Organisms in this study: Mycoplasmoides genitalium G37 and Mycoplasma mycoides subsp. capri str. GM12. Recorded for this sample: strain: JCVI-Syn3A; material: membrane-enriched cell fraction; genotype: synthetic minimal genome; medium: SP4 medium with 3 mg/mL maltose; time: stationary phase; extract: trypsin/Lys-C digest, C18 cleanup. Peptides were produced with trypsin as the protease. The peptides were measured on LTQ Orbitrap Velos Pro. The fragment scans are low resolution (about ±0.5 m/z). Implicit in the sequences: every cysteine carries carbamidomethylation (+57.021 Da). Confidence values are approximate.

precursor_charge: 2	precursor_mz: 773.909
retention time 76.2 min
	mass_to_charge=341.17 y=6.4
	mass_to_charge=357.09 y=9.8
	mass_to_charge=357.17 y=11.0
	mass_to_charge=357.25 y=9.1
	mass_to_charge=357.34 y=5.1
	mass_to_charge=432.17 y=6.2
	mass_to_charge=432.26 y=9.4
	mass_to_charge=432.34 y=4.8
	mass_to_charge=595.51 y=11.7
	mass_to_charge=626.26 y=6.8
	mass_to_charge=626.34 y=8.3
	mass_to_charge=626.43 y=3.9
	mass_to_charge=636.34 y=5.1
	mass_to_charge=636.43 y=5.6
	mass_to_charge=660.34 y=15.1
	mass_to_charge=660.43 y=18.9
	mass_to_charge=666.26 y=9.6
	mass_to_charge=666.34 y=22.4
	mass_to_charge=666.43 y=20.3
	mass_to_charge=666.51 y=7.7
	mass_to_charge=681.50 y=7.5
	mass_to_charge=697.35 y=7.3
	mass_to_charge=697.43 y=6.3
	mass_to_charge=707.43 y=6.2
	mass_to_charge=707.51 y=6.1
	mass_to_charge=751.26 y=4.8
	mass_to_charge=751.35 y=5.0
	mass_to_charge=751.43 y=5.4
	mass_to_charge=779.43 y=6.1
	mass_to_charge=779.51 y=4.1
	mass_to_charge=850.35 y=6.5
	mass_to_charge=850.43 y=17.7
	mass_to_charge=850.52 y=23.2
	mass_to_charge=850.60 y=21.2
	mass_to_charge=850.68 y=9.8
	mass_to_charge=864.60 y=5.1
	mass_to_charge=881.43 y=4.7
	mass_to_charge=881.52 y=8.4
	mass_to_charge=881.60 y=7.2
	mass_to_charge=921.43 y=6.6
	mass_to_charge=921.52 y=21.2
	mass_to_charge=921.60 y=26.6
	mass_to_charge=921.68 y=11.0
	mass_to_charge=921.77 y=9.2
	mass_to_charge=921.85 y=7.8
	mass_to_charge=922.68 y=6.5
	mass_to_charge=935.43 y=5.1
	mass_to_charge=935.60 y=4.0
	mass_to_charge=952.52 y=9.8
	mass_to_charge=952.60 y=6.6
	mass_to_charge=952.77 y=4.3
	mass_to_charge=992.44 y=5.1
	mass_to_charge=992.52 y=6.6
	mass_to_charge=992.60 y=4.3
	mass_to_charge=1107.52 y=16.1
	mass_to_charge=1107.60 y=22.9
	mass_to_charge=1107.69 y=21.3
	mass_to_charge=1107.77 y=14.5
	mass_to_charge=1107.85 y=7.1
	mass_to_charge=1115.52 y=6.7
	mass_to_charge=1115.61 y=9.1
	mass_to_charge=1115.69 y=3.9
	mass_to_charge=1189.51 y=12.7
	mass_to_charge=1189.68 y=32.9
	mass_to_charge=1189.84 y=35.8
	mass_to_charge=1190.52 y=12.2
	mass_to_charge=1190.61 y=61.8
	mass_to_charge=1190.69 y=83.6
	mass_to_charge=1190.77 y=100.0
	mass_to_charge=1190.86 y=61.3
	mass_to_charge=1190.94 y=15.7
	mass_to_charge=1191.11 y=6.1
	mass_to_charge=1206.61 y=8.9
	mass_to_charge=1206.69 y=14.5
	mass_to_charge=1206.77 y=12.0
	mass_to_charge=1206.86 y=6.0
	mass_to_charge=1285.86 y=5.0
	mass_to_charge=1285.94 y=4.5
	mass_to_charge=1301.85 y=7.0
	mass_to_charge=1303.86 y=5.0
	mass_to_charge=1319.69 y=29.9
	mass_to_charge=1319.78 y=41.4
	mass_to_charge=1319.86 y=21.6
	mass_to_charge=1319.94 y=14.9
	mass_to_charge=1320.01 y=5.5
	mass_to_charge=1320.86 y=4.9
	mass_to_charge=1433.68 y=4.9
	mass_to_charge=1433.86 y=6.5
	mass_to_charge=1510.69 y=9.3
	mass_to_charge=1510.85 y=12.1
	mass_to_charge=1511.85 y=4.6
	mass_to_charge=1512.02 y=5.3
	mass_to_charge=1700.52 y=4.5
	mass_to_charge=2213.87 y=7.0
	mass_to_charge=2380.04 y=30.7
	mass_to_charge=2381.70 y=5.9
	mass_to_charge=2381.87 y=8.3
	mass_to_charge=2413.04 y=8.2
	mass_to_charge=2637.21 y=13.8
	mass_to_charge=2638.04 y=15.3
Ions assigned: [(1319.78, "y(12)"), (1189.84, "b(11)"), (1107.60, "y(10)"), (660.43, "y(12)^2"), (1206.69, "y(11)"), (595.51, "b(6)-NH3"), (1301.85, "y(12)-H2O"), (707.43, "y(6)"), (935.43, "y(8)"), (1303.86, "b(12)"), (1285.86, "b(12)-H2O")]
Top hit: VQIVGDDLFTTNPK
How sure: 90%
Cleavages seen: 7 of 13; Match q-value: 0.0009; Observed mass: 1545.803 Da